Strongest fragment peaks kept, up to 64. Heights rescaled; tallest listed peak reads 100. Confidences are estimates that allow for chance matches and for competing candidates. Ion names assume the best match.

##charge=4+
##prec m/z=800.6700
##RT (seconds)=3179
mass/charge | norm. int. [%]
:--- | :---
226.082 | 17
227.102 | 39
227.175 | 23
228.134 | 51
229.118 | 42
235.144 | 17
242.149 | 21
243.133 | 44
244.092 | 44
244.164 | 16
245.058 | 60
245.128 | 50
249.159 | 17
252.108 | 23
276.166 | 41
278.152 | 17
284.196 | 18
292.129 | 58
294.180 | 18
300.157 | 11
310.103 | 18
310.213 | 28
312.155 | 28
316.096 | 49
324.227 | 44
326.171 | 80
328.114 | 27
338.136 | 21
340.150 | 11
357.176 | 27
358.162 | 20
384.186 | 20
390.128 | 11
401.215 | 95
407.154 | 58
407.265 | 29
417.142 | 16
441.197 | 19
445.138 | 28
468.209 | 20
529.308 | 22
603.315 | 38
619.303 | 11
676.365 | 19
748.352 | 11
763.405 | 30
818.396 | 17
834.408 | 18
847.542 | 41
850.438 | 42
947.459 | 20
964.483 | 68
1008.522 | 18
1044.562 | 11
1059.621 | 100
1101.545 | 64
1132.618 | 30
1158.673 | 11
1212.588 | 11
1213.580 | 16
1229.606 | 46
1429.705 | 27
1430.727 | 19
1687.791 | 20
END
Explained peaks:
y3 +PER: 401.215
y4 +K: 529.308
y5 +F: 676.365
y6 +S: 763.405
y7 +S: 850.438
y8 +N: 964.483
y9 +H: 1101.545
y10 +Q: 1229.606
y12 +SI: 1429.705
y14 +EE: 1687.791
b5: 619.303
y3-NH3: 384.186
y8-NH3: 947.459
y10-NH3: 1212.588
internal PLI: 324.227
internal DLE-H2O: 340.150
internal QDL: 357.176
internal DLE: 358.162
internal YQD: 407.154
Match: IVYQDLEPLILTIEESIQHNSSFKPER at M+1 (confidence 90%)
PTMs: none
Calculated monoisotopic mass: 3197.6608 Da
Cleavages seen: 11 of 26
From protein: Aldehyde oxidase (AOX1, Q06278)
Position in protein: 695-721
Taxon: Homo sapiens

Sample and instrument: The sample material stems from Homo sapiens. Sample details: material: urinary exosomes. Proteolytic enzyme: trypsin. The technique used to fragment the peptides was HCD.